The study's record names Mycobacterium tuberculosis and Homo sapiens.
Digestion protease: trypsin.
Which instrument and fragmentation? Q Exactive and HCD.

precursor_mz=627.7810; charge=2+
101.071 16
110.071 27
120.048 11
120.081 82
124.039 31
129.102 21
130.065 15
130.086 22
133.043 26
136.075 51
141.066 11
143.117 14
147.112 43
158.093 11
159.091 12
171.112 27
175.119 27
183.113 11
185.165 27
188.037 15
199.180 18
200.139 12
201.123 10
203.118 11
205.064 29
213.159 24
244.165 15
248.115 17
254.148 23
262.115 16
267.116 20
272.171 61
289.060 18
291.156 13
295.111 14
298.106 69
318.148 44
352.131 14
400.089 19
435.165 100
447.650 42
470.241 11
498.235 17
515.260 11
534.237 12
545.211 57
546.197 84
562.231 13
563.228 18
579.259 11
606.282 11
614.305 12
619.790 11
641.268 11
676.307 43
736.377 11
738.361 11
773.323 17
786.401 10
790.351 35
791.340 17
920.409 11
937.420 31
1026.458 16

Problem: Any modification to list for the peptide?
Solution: Yes, oxidation on M3 and trioxidation on C9.

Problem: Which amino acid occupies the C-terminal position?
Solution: Lysine (K)

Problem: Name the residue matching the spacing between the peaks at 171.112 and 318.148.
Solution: The spacing of 147.036 matches methionine (M) with oxidation, whose residue mass is 147.035.

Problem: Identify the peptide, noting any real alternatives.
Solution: LGM(+15.99)FNIQHC(+47.98)K (probable, 90%)

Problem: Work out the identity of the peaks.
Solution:
- 101.071: immonium Q
- 110.071: immonium H
- 120.081: immonium F
- 129.102: y1-H2O
- 130.086: y1-NH3
- 143.117: a2
- 147.112: y1
- 171.112: b2
- 205.064: internal GM(+15.99)
- 254.148: b3-CH4SO
- 267.116: internal M(+15.99)F-CO
- 289.060: internal HC(+47.98)
- 295.111: internal M(+15.99)F
- 298.106: y2
- 318.148: b3
- 352.131: internal GM(+15.99)F
- 435.165: y3
- 515.260: b5-CH4SO
- 545.211: y4-H2O
- 546.197: y4-NH3
- 562.231: b5-NH3
- 563.228: y4
- 579.259: b5
- 676.307: y5
- 773.323: y6-NH3
- 790.351: y6
- 937.420: y7

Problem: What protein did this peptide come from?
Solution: Alpha-1-antitrypsin (SERPINA1, P01009, Homo sapiens), residues 248 to 257.